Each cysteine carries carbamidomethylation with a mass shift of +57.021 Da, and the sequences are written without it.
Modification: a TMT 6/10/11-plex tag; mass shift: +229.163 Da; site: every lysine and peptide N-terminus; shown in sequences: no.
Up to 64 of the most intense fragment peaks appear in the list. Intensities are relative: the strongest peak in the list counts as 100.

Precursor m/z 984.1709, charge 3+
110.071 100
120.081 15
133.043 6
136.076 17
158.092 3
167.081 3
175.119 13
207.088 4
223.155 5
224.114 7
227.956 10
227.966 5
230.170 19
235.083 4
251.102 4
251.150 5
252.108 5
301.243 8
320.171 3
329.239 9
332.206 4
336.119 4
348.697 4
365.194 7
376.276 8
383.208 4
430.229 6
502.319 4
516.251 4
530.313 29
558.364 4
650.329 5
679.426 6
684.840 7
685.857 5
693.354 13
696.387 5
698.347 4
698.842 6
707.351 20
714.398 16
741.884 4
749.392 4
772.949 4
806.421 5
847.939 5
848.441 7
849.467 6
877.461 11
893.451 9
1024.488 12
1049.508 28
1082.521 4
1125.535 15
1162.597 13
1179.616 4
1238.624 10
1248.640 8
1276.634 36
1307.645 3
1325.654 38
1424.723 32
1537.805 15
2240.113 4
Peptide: VSNPSYGDLNHLVSLTMSGVTTCLR
Chance of being right: 0.99
Elemental formula: C123[13C]4H209N34[15N]O41S2
Calculated mass: 2949.4891 Da
Error: +0.6 ppm
Bond coverage: 18 of 24
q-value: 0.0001
Measured neutral mass: 2949.491 Da
Residues the ladder does not order: S2-N3, P4-S5, G7-D8, T21-L24
Interpreted peaks:
110.071 100 immonium H
120.081 15 ?
133.043 6 immonium C(cam)
136.076 17 immonium Y
158.092 3 y1-NH3+
167.081 3 ?
175.119 13 y1+
207.088 4 ?
223.155 5 internal HL-CO
224.114 7 internal NH-CO
227.956 10 ?
227.966 5 ?
230.170 19 tag ion
235.083 4 ?
251.102 4 internal SY
251.150 5 internal HL
252.108 5 internal NH
301.243 8 a1+
320.171 3 ?
329.239 9 b1+
332.206 4 ?
336.119 4 internal YGD
348.697 4 ?
365.194 7 internal LNH
376.276 8 ?
383.208 4 ?
430.229 6 ?
502.319 4 a3+
516.251 4 ?
530.313 29 b3+
558.364 4 ?
650.329 5 y5+
679.426 6 ?
684.840 7 ?
685.857 5 ?
693.354 13 ?
696.387 5 b5-H2O+
698.347 4 b11-H2O++
698.842 6 b11-NH3++
707.351 20 b11++
714.398 16 b5+
741.884 4 ?
749.392 4 y6+
772.949 4 ?
806.421 5 y7+
847.939 5 b14-H2O++
848.441 7 b14-H2O++ iso1
849.467 6 a6+
877.461 11 b6+
893.451 9 y8+
1024.488 12 y9+
1049.508 28 b8+
1082.521 4 ?
1125.535 15 y10+
1162.597 13 b9+
1179.616 4 ?
1238.624 10 y11+
1248.640 8 a10+
1276.634 36 b10+
1307.645 3 y12-H2O+
1325.654 38 y12+
1424.723 32 y13+
1537.805 15 y14+
2240.113 4 ?

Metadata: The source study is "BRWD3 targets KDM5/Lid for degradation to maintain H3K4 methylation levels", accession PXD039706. Sampled organism(s): Drosophila melanogaster. Conditions of this sample: material: embryos; time: 18-24 h after egg laying; extract: anti-HA immunoprecipitation; mixed conditions: BRWD3-HA IP and Oregon-R control IP, 3 replicates each. Digestion protease: trypsin. The mass spectrometer used was Orbitrap Fusion, with HCD as the fragmentation method.